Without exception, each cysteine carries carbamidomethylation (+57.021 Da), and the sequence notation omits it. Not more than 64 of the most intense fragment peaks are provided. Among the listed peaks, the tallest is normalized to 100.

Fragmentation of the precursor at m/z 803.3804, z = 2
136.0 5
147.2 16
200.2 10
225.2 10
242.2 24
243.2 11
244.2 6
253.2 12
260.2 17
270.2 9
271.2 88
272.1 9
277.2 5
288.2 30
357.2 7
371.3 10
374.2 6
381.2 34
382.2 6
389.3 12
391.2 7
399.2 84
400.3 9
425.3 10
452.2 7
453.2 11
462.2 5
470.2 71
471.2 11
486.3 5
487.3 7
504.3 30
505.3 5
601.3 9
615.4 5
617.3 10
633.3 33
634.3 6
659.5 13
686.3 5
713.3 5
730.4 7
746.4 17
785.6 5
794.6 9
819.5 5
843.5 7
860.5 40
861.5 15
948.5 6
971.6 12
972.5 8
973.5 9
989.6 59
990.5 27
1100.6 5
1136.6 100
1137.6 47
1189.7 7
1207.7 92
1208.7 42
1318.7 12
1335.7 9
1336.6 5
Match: (fo)-ELQAFENIEDEIK
Estimated confidence: good
Next best: none
Modified residues: formylation on the N-terminus
Intensity explained: 83%
Backbone bonds with an ion: 10 of 12
Protein: Calsequestrin-1 (CASQ1, P31415)
Residues whose order the peaks leave open: E1-L2, N7-I8
Ions assigned:
y9	1136.6
y10	1207.7
b2	271.2
b3	399.2
b4	470.2
y8	989.6
y9 M+1	1137.6
y10 M+1	1208.7
y7	860.5
b3-H2O	381.2
y5	633.3
y4	504.3
y8 M+1	990.5
y2-H2O	242.2
y2	260.2
y6 or b6	746.4
y1	147.2
y7 M+1	861.5
y11-H2O^2	659.5
y11-NH3	1318.7
b2-H2O	253.2
y3	389.3
y8-H2O	971.6
b4 M+1	471.2
b4-NH3	453.2
a3	371.3
b5	617.3
b8	973.5
precursor-H2O^2	794.6
b3 M+1	400.3
y11	1335.7
b4-H2O	452.2
y4-NH3	487.3
y5 M+1	634.3
y11 M+1	1336.6
y4 M+1	505.3
y5-H2O	615.4

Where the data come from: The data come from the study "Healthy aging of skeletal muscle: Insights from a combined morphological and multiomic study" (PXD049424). Sampled organism(s): Homo sapiens. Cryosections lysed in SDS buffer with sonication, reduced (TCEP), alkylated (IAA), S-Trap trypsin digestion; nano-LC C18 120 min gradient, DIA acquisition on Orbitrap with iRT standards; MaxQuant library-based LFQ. Sample details: material: skeletal muscle biopsy; clinical group: healthy (no neuromuscular disorder); extract: whole tissue protein lysate, tryptic digest. The digest was prepared with trypsin. Instrument: Orbitrap Fusion Lumos, HCD. Fragments were measured at unit resolution, so match them within 0.5 m/z.